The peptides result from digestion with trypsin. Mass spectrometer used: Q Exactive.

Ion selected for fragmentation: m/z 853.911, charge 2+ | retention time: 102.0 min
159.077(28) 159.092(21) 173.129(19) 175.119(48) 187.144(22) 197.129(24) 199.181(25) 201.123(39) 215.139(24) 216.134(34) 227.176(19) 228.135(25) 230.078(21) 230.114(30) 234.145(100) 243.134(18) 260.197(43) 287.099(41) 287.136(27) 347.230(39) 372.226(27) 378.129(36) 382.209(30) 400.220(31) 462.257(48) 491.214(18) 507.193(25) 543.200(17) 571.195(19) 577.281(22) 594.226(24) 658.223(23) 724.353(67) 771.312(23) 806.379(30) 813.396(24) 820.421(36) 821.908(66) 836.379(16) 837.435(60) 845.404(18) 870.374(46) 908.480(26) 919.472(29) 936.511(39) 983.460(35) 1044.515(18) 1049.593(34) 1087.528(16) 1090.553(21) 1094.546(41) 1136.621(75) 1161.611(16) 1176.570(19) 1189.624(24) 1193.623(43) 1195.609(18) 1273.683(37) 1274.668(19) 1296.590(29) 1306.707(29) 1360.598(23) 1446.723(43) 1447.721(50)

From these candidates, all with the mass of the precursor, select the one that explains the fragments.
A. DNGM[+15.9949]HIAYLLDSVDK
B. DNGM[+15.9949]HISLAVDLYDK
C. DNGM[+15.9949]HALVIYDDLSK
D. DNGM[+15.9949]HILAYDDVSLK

C fits best.

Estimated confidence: 99%
Marked peaks:
  216.134 y2-H2O
  230.078 b2
  234.145 y2
  287.099 b3
  347.230 y3
  462.257 y4
  507.193 b5-CH4SO
  543.200 a5
  571.195 b5
  577.281 y5
  821.908 prec-CH4SO 2+
  836.379 b8-H2O
  1136.621 y10
  1273.683 y11
  1296.590 b12-CH4SO
  1360.598 b12